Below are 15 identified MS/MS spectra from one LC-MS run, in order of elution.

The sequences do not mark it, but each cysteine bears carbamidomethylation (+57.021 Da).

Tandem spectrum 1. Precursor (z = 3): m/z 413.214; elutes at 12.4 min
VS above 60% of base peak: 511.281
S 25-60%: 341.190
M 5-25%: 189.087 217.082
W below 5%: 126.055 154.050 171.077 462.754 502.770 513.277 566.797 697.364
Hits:
* SEPARPSPGSPR 90%
Peak annotations:
513.28: y5
697.36: y7
462.75: y9++
511.28: y10++
217.08: b2
341.19: y3-H2O
502.77: y10-NH3++
566.80: y11-H2O++
189.09: a2

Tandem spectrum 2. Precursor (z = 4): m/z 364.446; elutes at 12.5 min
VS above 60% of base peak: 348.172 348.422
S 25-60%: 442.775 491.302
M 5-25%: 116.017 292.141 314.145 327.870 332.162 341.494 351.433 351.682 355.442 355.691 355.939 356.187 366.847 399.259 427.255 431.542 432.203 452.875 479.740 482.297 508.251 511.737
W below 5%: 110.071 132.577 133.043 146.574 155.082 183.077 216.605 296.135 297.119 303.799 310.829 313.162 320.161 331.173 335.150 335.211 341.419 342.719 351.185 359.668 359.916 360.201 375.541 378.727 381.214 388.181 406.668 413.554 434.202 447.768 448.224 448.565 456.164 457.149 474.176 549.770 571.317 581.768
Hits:
* QANCPSLRPQRK 90%
Peak annotations:
342.72: y5++
399.26: y6++
442.78: y7++
491.30: y8++
327.87: y8+++
571.32: y9++
381.21: y9+++
314.15: b3
474.18: b4
482.30: y8-H2O++
183.08: b2-NH3
296.14: b3-H2O
297.12: b3-NH3
456.16: b4-H2O
457.15: b4-NH3
133.04: imm. C(cam)

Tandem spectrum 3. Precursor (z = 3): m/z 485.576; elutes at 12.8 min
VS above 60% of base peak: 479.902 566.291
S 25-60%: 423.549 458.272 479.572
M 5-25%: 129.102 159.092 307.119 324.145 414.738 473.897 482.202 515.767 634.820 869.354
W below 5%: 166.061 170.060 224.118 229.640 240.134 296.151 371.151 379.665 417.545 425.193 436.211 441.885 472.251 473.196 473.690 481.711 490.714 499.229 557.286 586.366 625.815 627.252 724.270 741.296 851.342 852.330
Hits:
* WHTSDNQKPVSR 99%
Peak annotations:
458.27: y4
229.64: y4++
586.37: y5
414.74: y7++
472.25: y8++
515.77: y9++
566.29: y10++
634.82: y11++
423.55: y11+++
324.15: b2
425.19: b3
627.25: b5
741.30: b6
371.15: b6++
869.35: b7
499.23: b8++
557.29: y10-H2O++
625.82: y11-H2O++
724.27: b6-NH3
851.34: b7-H2O
852.33: b7-NH3
490.71: b8-NH3++
296.15: a2
479.57: precursor-H2O+++
479.90: precursor-NH3+++
159.09: imm. W

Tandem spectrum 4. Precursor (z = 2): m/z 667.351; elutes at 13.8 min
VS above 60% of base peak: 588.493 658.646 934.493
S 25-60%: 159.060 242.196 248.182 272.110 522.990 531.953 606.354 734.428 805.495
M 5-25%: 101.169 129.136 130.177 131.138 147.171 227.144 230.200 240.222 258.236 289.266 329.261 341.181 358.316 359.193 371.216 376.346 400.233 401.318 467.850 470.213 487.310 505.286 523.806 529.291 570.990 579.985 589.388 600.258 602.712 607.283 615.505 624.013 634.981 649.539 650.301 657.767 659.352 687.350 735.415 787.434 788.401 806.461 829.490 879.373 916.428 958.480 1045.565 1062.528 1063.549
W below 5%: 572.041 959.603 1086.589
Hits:
* SALQEAKTEQTK 90%
Peak annotations:
934.49: y8
1062.53: y9
958.48: b9
359.19: y3-NH3
787.43: y7-H2O
788.40: y7-NH3

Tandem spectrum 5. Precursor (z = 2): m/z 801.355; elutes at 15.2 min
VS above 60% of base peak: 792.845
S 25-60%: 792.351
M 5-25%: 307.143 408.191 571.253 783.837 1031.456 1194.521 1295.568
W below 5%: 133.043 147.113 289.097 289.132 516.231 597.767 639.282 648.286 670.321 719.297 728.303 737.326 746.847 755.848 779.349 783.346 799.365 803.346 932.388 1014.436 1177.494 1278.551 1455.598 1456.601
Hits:
* QCTQREEVYTCK 99%
Peak annotations:
147.11: y1
307.14: y2
408.19: y3
571.25: y4
670.32: y5
799.37: y6
737.33: y11++
289.10: b2
803.35: b6
932.39: b7
1031.46: b8
516.23: b8++
1194.52: b9
597.77: b9++
1295.57: b10
648.29: b10++
1455.60: b11
728.30: b11++
289.13: y2-H2O
1014.44: b8-NH3
1177.49: b9-NH3
1278.55: b10-NH3
639.28: b10-H2O++
719.30: b11-H2O++
792.35: precursor-H2O++
792.85: precursor-NH3++
133.04: imm. C(cam)
1456.60: b11 isotope

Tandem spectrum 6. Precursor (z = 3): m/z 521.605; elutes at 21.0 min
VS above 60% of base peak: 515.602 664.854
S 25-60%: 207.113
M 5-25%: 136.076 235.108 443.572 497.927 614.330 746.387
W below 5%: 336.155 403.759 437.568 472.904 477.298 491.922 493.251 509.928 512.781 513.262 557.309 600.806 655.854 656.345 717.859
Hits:
* AYTNCFHLRRPK 99%
Peak annotations:
403.76: y6++
477.30: y7++
557.31: y8++
614.33: y9++
664.85: y10++
443.57: y10+++
746.39: y11++
497.93: y11+++
235.11: b2
336.16: b3
655.85: y10-H2O++
656.35: y10-NH3++
207.11: a2
515.60: precursor-H2O+++
136.08: imm. Y

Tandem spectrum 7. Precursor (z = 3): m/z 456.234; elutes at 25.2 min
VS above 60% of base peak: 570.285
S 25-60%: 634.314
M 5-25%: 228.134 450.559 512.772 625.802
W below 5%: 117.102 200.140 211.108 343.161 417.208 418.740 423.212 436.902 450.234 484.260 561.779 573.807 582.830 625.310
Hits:
* VQDGMGLYTARR 90%
Peak annotations:
418.74: y7++
484.26: y8++
512.77: y9++
570.29: y10++
634.31: y11++
423.21: y11+++
228.13: b2
343.16: b3
625.31: y11-H2O++
625.80: y11-NH3++
211.11: b2-NH3
200.14: a2
450.23: precursor-H2O+++
450.56: precursor-NH3+++

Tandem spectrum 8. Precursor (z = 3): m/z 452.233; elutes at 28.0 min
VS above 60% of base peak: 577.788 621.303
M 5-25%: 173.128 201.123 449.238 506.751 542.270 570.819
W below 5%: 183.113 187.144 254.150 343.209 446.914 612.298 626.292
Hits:
* ISAADYAQFRGR 90%
Peak annotations:
449.24: y7++
506.75: y8++
542.27: y9++
577.79: y10++
621.30: y11++
201.12: b2
612.30: y11-H2O++
183.11: b2-H2O
254.15: b3-H2O
173.13: a2

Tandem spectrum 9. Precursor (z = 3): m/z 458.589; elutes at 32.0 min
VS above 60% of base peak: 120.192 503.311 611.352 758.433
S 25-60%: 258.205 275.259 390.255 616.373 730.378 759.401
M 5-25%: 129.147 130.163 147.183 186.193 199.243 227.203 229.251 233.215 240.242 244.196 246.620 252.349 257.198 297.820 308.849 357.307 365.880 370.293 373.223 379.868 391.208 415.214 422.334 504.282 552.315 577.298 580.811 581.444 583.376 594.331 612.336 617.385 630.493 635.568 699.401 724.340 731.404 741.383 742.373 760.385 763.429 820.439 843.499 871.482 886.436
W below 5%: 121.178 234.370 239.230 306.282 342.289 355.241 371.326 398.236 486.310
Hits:
* NVRSPGFILDQK 90%
Peak annotations:
616.37: y5
763.43: y6
871.48: b8
373.22: y6-H2O++

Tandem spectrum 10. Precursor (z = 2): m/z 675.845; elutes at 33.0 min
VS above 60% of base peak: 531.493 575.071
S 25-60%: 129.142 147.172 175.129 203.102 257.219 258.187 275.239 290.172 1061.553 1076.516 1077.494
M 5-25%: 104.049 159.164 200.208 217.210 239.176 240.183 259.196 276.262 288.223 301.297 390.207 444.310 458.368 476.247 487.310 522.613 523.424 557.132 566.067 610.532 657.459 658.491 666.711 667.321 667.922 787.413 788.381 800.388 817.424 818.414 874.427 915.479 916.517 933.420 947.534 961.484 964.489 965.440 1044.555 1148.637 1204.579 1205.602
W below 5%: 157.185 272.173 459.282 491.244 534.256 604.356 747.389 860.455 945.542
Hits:
* MASPFGRLTDQK 90%
Peak annotations:
491.24: y4
1061.55: y9
860.46: b8
961.48: b9
1076.52: b10
1204.58: b11
1044.56: y9-NH3
667.32: precursor-NH3++

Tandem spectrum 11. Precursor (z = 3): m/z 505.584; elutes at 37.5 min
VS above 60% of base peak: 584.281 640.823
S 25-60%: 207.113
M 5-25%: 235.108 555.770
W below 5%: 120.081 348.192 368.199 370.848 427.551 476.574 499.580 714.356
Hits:
* SFLGPYDEFQRR 90%
Peak annotations:
368.20: y5++
555.77: y8++
584.28: y9++
640.82: y10++
427.55: y10+++
714.36: y11++
476.57: y11+++
235.11: b2
348.19: b3
207.11: a2
499.58: precursor-H2O+++
120.08: imm. F

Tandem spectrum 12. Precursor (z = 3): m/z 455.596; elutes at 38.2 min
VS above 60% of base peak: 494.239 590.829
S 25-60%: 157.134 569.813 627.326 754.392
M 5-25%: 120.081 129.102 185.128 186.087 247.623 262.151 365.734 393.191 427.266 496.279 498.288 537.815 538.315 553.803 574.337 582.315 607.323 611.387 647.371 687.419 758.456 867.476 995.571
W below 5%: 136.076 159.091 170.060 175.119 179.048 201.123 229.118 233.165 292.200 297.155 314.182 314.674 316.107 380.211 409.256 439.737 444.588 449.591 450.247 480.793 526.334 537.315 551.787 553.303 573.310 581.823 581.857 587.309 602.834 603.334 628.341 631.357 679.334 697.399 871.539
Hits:
* ALGQKLFITMSR 99%
Peak annotations:
175.12: y1
262.15: y2
393.19: y3
494.24: y4
247.62: y4++
607.32: y5
754.39: y6
867.48: y7
995.57: y8
498.29: y8++
590.83: y10++
647.37: y11++
185.13: b2
611.39: b6
758.46: b7
871.54: b8
553.80: y9-NH3++
581.82: y10-H2O++
582.32: y10-NH3++
427.27: b8-H2O++
157.13: a2
449.59: precursor-H2O+++
186.09: int. GQ
314.18: int. GQK
120.08: imm. F

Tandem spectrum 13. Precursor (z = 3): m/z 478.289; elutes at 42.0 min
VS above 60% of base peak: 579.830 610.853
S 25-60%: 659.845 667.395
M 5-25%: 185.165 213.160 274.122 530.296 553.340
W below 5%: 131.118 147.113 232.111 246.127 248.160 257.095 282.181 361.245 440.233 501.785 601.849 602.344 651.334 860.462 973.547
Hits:
* VIDSRLQLFITK 99%
Peak annotations:
147.11: y1
248.16: y2
361.25: y3
553.34: y9++
610.85: y10++
667.40: y11++
213.16: b2
601.85: y10-H2O++
602.34: y10-NH3++
185.17: a2

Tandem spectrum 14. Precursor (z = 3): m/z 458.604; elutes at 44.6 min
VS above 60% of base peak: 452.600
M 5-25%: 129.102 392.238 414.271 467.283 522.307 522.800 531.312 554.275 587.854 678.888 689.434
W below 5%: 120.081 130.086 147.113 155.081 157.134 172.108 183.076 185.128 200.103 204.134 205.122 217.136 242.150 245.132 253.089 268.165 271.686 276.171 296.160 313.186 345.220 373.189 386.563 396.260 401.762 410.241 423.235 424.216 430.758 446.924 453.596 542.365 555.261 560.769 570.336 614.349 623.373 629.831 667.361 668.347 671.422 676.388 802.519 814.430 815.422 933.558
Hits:
* QALQMLFKPLGK 99%
Peak annotations:
147.11: y1
204.13: y2
414.27: y4
542.37: y5
271.69: y5++
689.43: y6
345.22: y6++
802.52: y7
401.76: y7++
933.56: y8
467.28: y8++
531.31: y9++
587.85: y10++
392.24: y10+++
623.37: y11++
200.10: b2
313.19: b3
614.35: b11++
129.10: y1-H2O
130.09: y1-NH3
396.26: y4-H2O
522.80: y9-NH3++
183.08: b2-NH3
296.16: b3-NH3
423.24: b4-H2O
424.22: b4-NH3
554.28: b5-H2O
555.26: b5-NH3
667.36: b6-H2O
668.35: b6-NH3
814.43: b7-H2O
172.11: a2
452.60: precursor-H2O+++
157.13: int. AL-CO
185.13: int. AL
217.14: int. ML-CO
242.15: int. LQ
245.13: int. ML
268.17: int. PLG
276.17: int. FK
373.19: int. LQM
120.08: imm. F

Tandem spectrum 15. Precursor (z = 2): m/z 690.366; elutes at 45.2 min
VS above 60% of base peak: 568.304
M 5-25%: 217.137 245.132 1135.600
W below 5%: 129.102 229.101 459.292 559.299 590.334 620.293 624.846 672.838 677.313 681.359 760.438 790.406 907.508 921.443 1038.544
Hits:
* MLPMFGIMPSKK 99%
Peak annotations:
459.29: y4
590.33: y5
760.44: y7
907.51: y8
1038.54: y9
1135.60: y10
568.30: y10++
624.85: y11++
245.13: b2
620.29: b5
677.31: b6
790.41: b7
921.44: b8
129.10: y1-H2O
559.30: y10-H2O++
217.14: a2
681.36: precursor-H2O++
229.10: int. PM

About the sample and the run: The sample: run type: standard. Frag. method: HCD. Origin: chemical peptide synthesis.